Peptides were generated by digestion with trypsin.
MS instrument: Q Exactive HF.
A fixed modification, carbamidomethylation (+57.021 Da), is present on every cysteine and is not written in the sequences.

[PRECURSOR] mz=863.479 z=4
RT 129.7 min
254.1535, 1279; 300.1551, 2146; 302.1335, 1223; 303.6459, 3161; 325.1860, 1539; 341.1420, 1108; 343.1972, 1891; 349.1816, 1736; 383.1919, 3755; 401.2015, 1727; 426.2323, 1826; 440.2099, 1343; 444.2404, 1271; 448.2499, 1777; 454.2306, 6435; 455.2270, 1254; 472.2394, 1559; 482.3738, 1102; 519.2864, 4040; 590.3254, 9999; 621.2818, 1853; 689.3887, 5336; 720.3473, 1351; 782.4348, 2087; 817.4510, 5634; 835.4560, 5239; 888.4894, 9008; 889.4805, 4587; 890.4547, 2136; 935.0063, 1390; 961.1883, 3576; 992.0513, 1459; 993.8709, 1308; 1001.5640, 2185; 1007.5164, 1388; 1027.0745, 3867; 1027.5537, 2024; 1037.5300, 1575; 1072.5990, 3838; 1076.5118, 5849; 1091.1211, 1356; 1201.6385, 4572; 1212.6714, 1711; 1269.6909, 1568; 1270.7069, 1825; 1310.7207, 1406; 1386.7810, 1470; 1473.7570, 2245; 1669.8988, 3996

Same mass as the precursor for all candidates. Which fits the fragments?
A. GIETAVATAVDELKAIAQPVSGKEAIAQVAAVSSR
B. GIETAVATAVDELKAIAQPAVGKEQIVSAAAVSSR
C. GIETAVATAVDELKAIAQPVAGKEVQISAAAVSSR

Choice A, GIETAVATAVDELKAIAQPVSGKEAIAQVAAVSSR.

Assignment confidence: confident, 99%
Interpreted peaks:
| m/z | ion |
|---|---|
| 300.16 | b3 |
| 302.13 | internal ETA |
| 325.19 | internal QPV |
| 343.20 | internal TAVA |
| 349.18 | y3 |
| 383.19 | b4-H2O |
| 401.20 | b4 |
| 444.24 | a5 |
| 448.25 | y4 |
| 454.23 | b5-H2O |
| 472.24 | b5 |
| 519.29 | y5 |
| 590.33 | y6 |
| 689.39 | y7 |
| 817.45 | y8 |
| 835.46 | y17(2+) |
| 888.49 | y9 |
| 935.01 | y19(2+) |
| 993.87 | y30(3+) |
| 1001.56 | y10 |
| 1027.07 | y21(2+) |
| 1072.60 | y11 |
| 1091.12 | y22(2+) |
| 1201.64 | y12 |
| 1269.69 | y25(2+) |
| 1310.72 | y26-NH3(2+) |
| 1386.78 | y14 |
| 1669.90 | y17 |